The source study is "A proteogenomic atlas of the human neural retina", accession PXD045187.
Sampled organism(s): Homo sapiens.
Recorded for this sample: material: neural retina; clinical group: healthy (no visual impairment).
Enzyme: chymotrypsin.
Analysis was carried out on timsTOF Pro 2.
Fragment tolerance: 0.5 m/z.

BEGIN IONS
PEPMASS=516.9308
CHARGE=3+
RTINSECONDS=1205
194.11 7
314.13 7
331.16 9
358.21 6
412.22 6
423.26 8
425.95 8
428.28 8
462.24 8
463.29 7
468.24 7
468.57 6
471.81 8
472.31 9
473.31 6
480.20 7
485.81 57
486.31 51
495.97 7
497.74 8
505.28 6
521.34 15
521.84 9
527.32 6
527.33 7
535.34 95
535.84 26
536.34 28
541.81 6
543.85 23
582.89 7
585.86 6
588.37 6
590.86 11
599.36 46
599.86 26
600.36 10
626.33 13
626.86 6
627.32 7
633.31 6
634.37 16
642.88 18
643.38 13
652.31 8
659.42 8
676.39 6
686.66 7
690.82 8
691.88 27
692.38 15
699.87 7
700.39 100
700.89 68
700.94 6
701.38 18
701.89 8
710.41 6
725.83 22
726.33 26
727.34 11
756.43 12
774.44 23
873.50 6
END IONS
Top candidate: IGRKFGDPVVQSDM
Confidence in the match: confident, 99%
Other contenders: none
Mods: none
Monoisotopic mass: 1547.7766 Da
Error: -3.9 ppm
Matched intensity: 36%
Cleavages seen: 7 of 13
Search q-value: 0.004
Neutral mass: 1547.771 Da
Order not shown by the fragments: I1-G6, P8-V9
Peaks accounted for:
- y4-H2O, 462.24
- y4, 480.20
- b9^2, 485.81
- b10^2, 535.34
- b11^2, 599.36
- b12^2, 642.88
- b6, 659.42
- b13^2, 700.39
- b7-H2O, 756.43
- b7, 774.44